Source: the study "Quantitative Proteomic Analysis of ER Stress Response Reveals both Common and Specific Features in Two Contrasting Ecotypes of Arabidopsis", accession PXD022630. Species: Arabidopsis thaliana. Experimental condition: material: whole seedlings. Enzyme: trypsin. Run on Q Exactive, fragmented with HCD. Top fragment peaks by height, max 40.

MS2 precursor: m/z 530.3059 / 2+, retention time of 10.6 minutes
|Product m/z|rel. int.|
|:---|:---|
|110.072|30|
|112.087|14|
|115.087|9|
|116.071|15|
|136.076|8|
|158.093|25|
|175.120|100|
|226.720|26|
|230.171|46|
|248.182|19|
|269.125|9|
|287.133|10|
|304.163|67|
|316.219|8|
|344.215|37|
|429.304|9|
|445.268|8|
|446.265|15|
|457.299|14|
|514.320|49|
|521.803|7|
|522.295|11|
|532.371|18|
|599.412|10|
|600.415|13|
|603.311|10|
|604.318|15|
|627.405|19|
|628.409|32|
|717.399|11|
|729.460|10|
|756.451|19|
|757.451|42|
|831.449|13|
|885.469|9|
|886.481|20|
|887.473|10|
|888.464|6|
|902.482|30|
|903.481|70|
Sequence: (+229.16)-NIGIEER
Reliability: 95%
Other candidates: nothing close
Modifications: a TMT 6/10/11-plex tag on the N-terminus
Formula: C42[13C]4H79N12[15N]O15
Calculated monoisotopic mass: 1058.5923 Da
Mass error: +4.7 ppm
Share of listed intensity explained: 49%
Bonds covered: 6 of 6
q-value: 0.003
Precursor neutral mass: 1058.597 Da
Residues whose order the peaks leave open: none
Fragment annotation: 112.087 [R-NH3 immonium], 158.093 [y1-NH3], 175.120 [y1], 230.171 [whole tag], 287.133 [y2-NH3], 304.163 [y2], 316.219 [a1], 344.215 [b1], 429.304 [a2], 457.299 [b2], 514.320 [b3], 599.412 [a4], 603.311 [y5], 627.405 [b4], 756.451 [b5]